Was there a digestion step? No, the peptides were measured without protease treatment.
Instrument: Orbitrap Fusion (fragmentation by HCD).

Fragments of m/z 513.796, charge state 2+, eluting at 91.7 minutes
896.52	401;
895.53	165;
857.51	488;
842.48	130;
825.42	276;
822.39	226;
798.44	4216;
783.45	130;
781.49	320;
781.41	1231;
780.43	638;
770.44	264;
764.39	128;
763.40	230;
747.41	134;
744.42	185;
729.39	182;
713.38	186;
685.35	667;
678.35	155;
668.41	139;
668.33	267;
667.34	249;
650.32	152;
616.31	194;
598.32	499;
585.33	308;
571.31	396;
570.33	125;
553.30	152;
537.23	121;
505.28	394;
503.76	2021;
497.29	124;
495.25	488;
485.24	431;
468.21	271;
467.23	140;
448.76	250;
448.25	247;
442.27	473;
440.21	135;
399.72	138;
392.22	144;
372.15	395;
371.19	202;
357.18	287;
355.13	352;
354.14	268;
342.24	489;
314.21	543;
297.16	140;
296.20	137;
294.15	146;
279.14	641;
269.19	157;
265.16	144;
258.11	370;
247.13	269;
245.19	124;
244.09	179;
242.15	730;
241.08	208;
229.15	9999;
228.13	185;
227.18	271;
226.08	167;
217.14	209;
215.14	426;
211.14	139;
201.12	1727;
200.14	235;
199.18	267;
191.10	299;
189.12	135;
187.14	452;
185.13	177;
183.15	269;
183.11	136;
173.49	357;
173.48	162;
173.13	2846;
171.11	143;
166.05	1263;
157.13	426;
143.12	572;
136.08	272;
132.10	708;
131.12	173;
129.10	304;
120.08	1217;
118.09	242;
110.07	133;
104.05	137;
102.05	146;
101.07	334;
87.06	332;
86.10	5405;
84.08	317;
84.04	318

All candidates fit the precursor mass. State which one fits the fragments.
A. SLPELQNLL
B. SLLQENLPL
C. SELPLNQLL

It's B: SLLQENLPL. Matched b and y ions: 3 for A, 11 for B and 2 for C.

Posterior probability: 99%
What each peak is: [(84.04, "imm. E-H2O"), (86.10, "imm. L/I"), (87.06, "imm. N"), (101.07, "imm. Q"), (102.05, "imm. E"), (132.10, "y1"), (173.13, "a2"), (183.11, "b2-H2O"), (199.18, "int. LL-CO"), (200.14, "int. NL-CO"), (201.12, "b2"), (211.14, "y2-H2O"), (226.08, "int. EN-H2O"), (227.18, "int. LL"), (228.13, "int. NL"), (229.15, "y2"), (242.15, "int. LQ"), (244.09, "int. EN"), (258.11, "int. QE"), (296.20, "b3-H2O"), (314.21, "b3"), (342.24, "y3"), (354.14, "int. QEN-H2O"), (357.18, "int. ENL"), (371.19, "int. LQE"), (372.15, "int. QEN"), (442.27, "b4"), (485.24, "int. LQEN"), (505.28, "precursor-NH3++"), (553.30, "b5-H2O"), (571.31, "b5"), (585.33, "y5"), (667.34, "b6-H2O"), (668.33, "b6-NH3"), (685.35, "b6"), (713.38, "y6"), (770.44, "a7"), (780.43, "b7-H2O"), (781.41, "b7-NH3"), (798.44, "b7")]
Probable co-eluting peptide: GLLERVIDL/2 at m/z 514.31, with b2 171.11, y2 247.13, b6 668.41, y6 744.42, b7 781.49, y7 857.51, b8 896.52